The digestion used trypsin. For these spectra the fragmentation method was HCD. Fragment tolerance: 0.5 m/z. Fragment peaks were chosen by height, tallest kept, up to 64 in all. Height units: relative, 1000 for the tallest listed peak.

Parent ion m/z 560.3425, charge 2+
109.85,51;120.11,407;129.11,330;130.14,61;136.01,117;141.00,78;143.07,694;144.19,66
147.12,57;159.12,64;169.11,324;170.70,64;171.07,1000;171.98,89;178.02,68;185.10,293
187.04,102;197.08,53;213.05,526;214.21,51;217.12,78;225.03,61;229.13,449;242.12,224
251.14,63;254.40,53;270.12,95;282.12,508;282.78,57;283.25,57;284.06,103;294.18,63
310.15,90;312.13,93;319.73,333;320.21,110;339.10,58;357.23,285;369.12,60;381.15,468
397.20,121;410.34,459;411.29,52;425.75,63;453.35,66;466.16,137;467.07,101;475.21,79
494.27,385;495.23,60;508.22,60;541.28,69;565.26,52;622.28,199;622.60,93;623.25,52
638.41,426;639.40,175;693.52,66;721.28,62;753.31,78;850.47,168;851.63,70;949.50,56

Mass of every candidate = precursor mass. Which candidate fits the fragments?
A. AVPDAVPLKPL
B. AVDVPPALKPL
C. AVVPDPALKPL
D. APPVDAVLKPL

Which one? C, AVVPDPALKPL. Per candidate, the matched b and y ions number 8 for A, 9 for B, 13 for C and 4 for D.

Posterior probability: 0.99
Peak labels: y_2 229.13, y_3 357.23, y_5 541.28, y_6 638.41, y_6++ 319.73, y_8 850.47, y_8++ 425.75, y_9 949.50, b_2 171.07, b_3 270.12, y_4-NH3 453.35, a_2 143.07, a_3 242.12, a_7 622.28, y_6 isotope 639.40, y_8 isotope 851.63